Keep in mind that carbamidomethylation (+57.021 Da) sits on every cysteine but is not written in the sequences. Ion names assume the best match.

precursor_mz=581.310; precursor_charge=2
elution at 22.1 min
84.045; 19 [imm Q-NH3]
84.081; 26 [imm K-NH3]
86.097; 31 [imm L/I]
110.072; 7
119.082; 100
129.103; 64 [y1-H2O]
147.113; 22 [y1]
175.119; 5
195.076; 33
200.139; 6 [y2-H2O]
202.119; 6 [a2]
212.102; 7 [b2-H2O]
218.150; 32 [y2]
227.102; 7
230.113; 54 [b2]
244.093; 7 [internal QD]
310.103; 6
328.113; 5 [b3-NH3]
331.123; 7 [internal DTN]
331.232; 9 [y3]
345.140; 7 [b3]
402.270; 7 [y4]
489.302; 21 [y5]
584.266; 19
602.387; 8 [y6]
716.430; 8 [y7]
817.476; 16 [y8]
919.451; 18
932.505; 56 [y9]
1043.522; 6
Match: TQDTNLSAIAK
Estimated confidence: 0.99
Share of listed intensity explained: 68%
Bonds covered: 9 of 10
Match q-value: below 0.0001
Protein match: Competence/damage-inducible protein CinA (CCNA_02756, A0A0H3CBF9)
Location: 21-31
Neutral mass: 1160.605 Da
Stretches of unproven order: T1-Q2

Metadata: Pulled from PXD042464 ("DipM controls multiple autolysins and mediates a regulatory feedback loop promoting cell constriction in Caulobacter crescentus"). This sample is of Caulobacter vibrioides origin. Digestion enzyme: trypsin. For these measurements the instrument was Q Exactive Plus and fragmentation was done by HCD.